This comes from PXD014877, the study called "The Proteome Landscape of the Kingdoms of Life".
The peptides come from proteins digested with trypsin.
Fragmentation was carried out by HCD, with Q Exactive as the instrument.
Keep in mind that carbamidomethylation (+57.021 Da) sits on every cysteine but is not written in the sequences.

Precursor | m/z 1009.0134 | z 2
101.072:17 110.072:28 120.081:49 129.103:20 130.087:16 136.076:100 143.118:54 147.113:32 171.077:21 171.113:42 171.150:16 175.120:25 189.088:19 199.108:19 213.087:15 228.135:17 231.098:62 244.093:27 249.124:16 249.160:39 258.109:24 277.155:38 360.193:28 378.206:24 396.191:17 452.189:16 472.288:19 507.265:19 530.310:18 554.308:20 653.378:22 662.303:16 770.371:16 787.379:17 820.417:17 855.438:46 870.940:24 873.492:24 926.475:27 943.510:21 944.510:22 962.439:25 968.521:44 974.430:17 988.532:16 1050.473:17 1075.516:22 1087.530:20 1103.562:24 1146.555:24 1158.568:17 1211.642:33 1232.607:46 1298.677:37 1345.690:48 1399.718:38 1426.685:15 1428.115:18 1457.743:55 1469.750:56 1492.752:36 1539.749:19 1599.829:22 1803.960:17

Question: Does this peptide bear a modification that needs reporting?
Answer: No, none to report.

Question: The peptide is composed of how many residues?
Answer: Length: 16 residues.

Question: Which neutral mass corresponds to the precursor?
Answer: 2016.012 Da = 2 × (m/z − 1.00728).

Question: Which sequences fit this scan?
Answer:
1. YLTFFLEDDDKLEQLK: 0.99

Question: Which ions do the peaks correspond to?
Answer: 101.072 = imm. Q; 120.081 = imm. F; 129.103 = y1-H2O; 130.087 = y1-NH3; 136.076 = imm. Y; 147.113 = y1; 249.160 = a2; 277.155 = b2; 360.193 = b3-H2O; 378.206 = b3; 396.191 = int. TFF; 507.265 = b4-H2O; 820.417 = y13++; 870.940 = y14++; 988.532 = y8; 1103.562 = y9; 1232.607 = y10; 1345.690 = y11; 1492.752 = y12

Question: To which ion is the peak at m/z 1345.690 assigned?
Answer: Peak m/z 1345.690 -> y11: the last 11 residues (LEDDDKLEQLK), charge 1+.

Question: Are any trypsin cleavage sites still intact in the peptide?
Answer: It contains 1, located after K11.